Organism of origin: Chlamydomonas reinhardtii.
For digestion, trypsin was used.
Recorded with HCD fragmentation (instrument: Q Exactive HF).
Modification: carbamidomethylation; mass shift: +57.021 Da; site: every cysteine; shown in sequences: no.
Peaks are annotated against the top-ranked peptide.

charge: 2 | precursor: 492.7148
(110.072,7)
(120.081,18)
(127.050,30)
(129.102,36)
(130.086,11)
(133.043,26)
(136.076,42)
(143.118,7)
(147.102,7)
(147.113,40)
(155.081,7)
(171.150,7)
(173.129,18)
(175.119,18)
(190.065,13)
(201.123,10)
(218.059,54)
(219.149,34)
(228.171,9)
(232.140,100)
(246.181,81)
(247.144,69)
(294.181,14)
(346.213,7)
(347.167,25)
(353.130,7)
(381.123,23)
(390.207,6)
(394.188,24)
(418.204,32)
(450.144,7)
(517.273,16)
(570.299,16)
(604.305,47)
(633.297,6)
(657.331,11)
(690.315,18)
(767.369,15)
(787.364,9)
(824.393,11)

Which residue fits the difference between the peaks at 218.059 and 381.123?
Gap: 163.064 | Match: tyrosine (Y) | Residue mass: 163.063

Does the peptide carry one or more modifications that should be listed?
Yes: deamidation on N7.

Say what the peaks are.
175.12: y(1)
232.14: y(2)
347.17: y(3)
418.20: y(4)
517.27: y(5)
604.31: y(6)
767.37: y(7)
824.39: y(8)
218.06: b(2)
381.12: b(3)
450.14: b(4)-H2O
133.04: a(1)
190.07: a(2)
353.13: a(3)
136.08: imm(Y)

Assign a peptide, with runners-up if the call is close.
CGYSVAN(deam)GR (firm, 99%)

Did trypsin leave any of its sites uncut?
There are none.